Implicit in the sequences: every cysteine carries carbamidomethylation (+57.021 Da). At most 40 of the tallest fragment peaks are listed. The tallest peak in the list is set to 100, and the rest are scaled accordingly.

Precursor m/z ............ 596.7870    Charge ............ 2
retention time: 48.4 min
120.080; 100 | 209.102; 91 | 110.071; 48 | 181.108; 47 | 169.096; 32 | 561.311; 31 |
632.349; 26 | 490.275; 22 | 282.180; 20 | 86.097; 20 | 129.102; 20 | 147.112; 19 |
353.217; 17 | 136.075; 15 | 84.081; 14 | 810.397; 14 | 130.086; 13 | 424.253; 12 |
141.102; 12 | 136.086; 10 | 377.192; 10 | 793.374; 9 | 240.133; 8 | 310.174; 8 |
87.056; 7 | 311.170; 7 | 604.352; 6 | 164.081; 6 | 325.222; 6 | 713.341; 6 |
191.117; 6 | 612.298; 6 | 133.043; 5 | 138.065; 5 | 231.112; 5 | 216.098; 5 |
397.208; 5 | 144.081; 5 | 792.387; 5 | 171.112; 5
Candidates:
#1 CNLGMVELEK, probability 60%
What each peak is: 86.097 -> immonium L/I; 129.102 -> y1-H2O; 147.112 -> y1; 84.081 -> immonium K-NH3; 130.086 -> y1-NH3; 87.056 -> immonium N; 133.043 -> a1

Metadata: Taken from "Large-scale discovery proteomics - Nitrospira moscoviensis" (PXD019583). The biological material was derived from Nitrospira moscoviensis. The sample: run type: fraction series; strain: M-1; genome: NZ_CP011801.1; material: cells; medium: NOB mineral salts medium with nitrite; setting: membrane bioreactor, steady state; extract: soluble protein fraction, high pH reversed-phase fractionated; fraction: high pH fraction 8. The digestion used trypsin. Instrument | Q Exactive.